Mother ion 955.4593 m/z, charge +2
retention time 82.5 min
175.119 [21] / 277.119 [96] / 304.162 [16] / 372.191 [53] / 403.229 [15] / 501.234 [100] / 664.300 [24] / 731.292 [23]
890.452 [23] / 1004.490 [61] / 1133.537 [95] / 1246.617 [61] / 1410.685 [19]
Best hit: [Gln->pyro-Glu]-QLFEYLENNMK[GG]VER
Confidence: 99%
Elemental formula: C84H128N22O27S
Share of listed intensity explained: 93%
Bond coverage: 9 of 13
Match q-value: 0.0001
Precursor neutral mass: 1908.904 Da
Residues whose order the peaks leave open: Q1-F3, N9-K11
Fragment ions: {"y1": 175.119, "int(FE)": 277.119, "y2": 304.162, "b3": 372.191, "y3": 403.229, "b4": 501.234, "b5": 664.300, "y6": 890.452, "y7": 1004.490, "y8": 1133.537, "y9": 1246.617}

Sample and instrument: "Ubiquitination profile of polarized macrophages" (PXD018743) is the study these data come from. Sample origin: Mus musculus. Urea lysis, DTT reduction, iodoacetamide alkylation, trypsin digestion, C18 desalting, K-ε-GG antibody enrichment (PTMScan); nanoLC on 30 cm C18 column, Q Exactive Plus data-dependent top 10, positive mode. Sample conditions: material: macrophages; treatment: lipopolysaccharide; extract: K-ε-GG ubiquitin remnant peptide enrichment. Proteolysis: trypsin. Fragmentation: HCD.